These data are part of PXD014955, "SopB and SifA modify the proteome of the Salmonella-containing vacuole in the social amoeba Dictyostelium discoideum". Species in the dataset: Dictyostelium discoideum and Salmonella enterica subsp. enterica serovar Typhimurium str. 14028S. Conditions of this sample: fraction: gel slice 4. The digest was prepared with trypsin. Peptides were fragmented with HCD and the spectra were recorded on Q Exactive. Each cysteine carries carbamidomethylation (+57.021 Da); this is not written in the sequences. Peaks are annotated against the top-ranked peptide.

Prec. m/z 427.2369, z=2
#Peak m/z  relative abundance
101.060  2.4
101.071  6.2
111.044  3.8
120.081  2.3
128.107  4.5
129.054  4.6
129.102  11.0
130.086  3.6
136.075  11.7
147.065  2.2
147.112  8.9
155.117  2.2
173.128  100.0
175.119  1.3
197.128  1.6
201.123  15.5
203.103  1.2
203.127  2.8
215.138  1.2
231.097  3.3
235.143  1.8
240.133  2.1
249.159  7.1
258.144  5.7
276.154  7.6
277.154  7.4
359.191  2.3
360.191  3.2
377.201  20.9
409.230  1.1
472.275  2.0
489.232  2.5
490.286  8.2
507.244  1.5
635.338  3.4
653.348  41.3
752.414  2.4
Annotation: 173.128 = a2; 653.348 = y5; 377.201 = y3; 201.123 = b2; 136.075 = imm(Y); 129.102 = y1-H2O; 147.112 = y1; 490.286 = y4; 276.154 = y2; 277.154 = YL internal; 249.159 = YL-CO internal; 258.144 = y2-H2O; 130.086 = y1-NH3; 635.338 = y5-H2O; 231.097 = TE internal; 752.414 = y6; 359.191 = y3-H2O; 472.275 = y4-H2O; 197.128 = LT-H2O internal; 507.244 = YLTE internal; 203.103 = TE-CO internal; 215.138 = LT internal
Proposed peptide: TVYLTEK (near certain)
PTMs: none; Formula: C39H64N8O13; Theoretical neutral mass: 852.4593 Da; Error: -0.0 ppm; From protein: LIM-type zinc finger-containing protein (DDB_G0290575, Q54FV6); Neutral mass: 852.459 Da; Order taken from the database: none